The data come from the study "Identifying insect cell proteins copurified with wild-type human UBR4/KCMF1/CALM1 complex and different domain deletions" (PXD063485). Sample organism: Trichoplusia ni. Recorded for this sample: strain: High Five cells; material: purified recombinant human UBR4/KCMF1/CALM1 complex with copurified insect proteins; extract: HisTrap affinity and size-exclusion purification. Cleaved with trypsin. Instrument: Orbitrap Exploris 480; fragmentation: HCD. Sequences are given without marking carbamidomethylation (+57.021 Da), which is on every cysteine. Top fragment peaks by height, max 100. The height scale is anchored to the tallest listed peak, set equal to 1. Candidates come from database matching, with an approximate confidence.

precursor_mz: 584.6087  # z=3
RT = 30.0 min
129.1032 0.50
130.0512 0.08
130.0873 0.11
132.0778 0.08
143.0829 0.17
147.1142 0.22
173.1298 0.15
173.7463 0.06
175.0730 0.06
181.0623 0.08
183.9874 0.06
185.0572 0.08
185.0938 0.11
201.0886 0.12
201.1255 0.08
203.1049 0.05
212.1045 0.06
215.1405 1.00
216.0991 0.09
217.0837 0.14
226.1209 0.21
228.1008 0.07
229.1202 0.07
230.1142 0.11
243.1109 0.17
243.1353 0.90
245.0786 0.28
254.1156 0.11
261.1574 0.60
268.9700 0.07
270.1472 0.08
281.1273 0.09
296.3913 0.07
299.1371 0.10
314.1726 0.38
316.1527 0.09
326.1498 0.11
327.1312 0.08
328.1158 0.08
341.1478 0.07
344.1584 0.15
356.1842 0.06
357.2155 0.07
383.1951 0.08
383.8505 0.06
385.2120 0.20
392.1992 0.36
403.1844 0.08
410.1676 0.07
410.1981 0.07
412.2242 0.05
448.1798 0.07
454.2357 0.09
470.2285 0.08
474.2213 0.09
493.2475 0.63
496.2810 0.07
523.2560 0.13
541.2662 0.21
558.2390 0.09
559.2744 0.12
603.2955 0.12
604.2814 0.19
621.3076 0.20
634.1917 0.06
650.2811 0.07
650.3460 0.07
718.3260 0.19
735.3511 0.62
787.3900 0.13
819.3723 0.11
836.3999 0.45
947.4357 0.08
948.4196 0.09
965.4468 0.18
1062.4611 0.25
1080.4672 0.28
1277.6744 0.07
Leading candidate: LEAASSLDETNQTMNK
Estimated probability: 99%
Elemental formula: C70H118N20O30S; Monoisotopic mass: 1750.8043 Da; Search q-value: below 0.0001; Taxon: Trichoplusia ni; Order taken from the database: L1-E2
Peak annotations: 129.10 is y1-H2O+, 130.09 is y1-NH3+, 143.08 is internal AA, 147.11 is y1+, 173.13 is internal SL-CO, 175.07 is internal SS, 201.09 is internal EA, 201.13 is internal SL, 212.10 is internal QT-H2O, 215.14 is a2+, 216.10 is internal TN, 217.08 is internal DE-CO, 229.12 is internal LD, 230.11 is internal QT, 243.11 is internal NQ, 243.14 is b2+, 245.08 is internal DE, 261.16 is y2+, 314.17 is b3+, 316.15 is internal SLD, 326.15 is internal TNQ-H2O, 344.16 is internal TNQ, 357.22 is a4+, 385.21 is b4+, 392.20 is y3+, 403.18 is internal SSLD, 454.24 is b5-H2O+, 474.22 is y8-H2O++, 493.25 is y4+, 541.27 is b6-H2O+, 559.27 is b6+, 603.30 is y5-H2O+, 604.28 is y5-NH3+, 621.31 is y5+, 718.33 is y6-NH3+, 735.35 is y6+, 787.39 is b8+, 819.37 is y7-NH3+, 836.40 is y7+, 947.44 is y8-H2O+, 948.42 is y8-NH3+, 965.45 is y8+, 1062.46 is y9-H2O+, 1080.47 is y9+